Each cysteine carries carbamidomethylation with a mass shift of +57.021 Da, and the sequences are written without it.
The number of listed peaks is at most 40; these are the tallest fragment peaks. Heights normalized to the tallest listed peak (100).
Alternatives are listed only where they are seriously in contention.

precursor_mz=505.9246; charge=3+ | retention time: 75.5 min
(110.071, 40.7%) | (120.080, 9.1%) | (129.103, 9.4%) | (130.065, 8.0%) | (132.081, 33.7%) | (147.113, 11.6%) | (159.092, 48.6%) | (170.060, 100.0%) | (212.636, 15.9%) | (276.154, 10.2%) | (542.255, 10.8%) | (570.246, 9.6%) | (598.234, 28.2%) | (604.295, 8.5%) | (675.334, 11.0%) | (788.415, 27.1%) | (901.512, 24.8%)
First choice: WGSFHLLAEQAEK
Assignment confidence: 0.99
Mods: none | Elemental formula: C70H102N18O20 | Monoisotopic mass: 1514.7518 Da | Precursor mass error: +0.1 ppm | Matched intensity: 49% | Observed mass: 1514.752 Da | Order not fixed by the main ion series: W1-H5, E9-A11
Interpreted peaks: y1+ = 147.113, y2+ = 276.154, y5+ = 604.295, y6+ = 675.334, y7+ = 788.415, y8+ = 901.512, y1-H2O+ = 129.103, imm H = 110.071, imm F = 120.080, imm W = 159.092

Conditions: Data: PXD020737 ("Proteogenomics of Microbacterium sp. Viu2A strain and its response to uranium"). The biological source of the sample is Microbacterium sp. Recorded for this sample: strain: Viu2A. Peptides were produced with trypsin as the protease. Run on Q Exactive HF.